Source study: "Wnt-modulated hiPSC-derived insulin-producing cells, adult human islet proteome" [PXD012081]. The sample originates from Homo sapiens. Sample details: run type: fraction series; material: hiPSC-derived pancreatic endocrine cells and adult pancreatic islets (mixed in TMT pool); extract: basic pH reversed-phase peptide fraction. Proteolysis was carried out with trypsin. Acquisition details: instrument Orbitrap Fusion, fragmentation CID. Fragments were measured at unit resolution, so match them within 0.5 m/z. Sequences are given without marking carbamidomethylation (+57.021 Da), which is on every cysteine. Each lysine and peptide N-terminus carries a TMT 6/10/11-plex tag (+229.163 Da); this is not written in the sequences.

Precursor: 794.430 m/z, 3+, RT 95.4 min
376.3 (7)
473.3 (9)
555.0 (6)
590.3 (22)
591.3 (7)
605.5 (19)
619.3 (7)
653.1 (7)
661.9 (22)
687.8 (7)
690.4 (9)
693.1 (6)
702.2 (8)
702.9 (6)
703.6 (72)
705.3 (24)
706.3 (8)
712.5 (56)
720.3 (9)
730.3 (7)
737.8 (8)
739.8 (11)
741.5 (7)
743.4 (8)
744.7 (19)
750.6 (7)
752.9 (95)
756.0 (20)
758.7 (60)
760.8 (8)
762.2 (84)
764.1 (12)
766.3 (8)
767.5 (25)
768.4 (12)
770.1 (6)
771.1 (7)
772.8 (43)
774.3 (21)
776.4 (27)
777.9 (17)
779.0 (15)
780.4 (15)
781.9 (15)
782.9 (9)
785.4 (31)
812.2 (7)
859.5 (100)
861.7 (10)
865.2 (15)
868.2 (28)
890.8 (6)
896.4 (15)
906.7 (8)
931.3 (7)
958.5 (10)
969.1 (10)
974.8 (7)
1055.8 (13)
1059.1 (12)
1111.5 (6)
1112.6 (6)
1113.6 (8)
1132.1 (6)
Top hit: KATWYTLTVPGDSPCAR
Probability correct: 99%
Also possible: -
Elemental formula: C101[13C]8H171N25[15N]2O30S
Matched intensity: 48%
Cleavages seen: 9 of 16
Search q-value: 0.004
Protein: Rab9 effector protein with kelch motifs (RABEPK, Q7Z6M1)
Taxon: Homo sapiens
Stretches of unproven order: K1-T3, P10-G11, S13-R17
Labelled peaks:
376.3 (7) = n/a
473.3 (9) = b4^2+
555.0 (6) = b5^2+
590.3 (22) = y5
591.3 (7) = y5 13C
605.5 (19) = b6^2+
619.3 (7) = n/a
653.1 (7) = n/a
661.9 (22) = b7^2+
687.8 (7) = n/a
690.4 (9) = n/a
693.1 (6) = n/a
702.2 (8) = n/a
702.9 (6) = n/a
703.6 (72) = b8-H2O^2+
705.3 (24) = y6
706.3 (8) = y6 13C
712.5 (56) = b8^2+
720.3 (9) = n/a
730.3 (7) = n/a
737.8 (8) = n/a
739.8 (11) = n/a
741.5 (7) = b3-H2O
743.4 (8) = n/a
744.7 (19) = n/a
750.6 (7) = n/a
752.9 (95) = b9-H2O^2+
756.0 (20) = n/a
758.7 (60) = n/a
760.8 (8) = n/a
762.2 (84) = y7 or b9^2+
764.1 (12) = n/a
766.3 (8) = n/a
767.5 (25) = n/a
768.4 (12) = n/a
770.1 (6) = n/a
771.1 (7) = n/a
772.8 (43) = n/a
774.3 (21) = n/a
776.4 (27) = n/a
777.9 (17) = n/a
779.0 (15) = n/a
780.4 (15) = n/a
781.9 (15) = n/a
782.9 (9) = n/a
785.4 (31) = n/a
812.2 (7) = y14^2+
859.5 (100) = y8
861.7 (10) = n/a
865.2 (15) = n/a
868.2 (28) = n/a
890.8 (6) = n/a
896.4 (15) = b12^2+
906.7 (8) = n/a
931.3 (7) = n/a
958.5 (10) = y9
969.1 (10) = n/a
974.8 (7) = n/a
1055.8 (13) = n/a
1059.1 (12) = n/a
1111.5 (6) = n/a
1112.6 (6) = n/a
1113.6 (8) = n/a
1132.1 (6) = n/a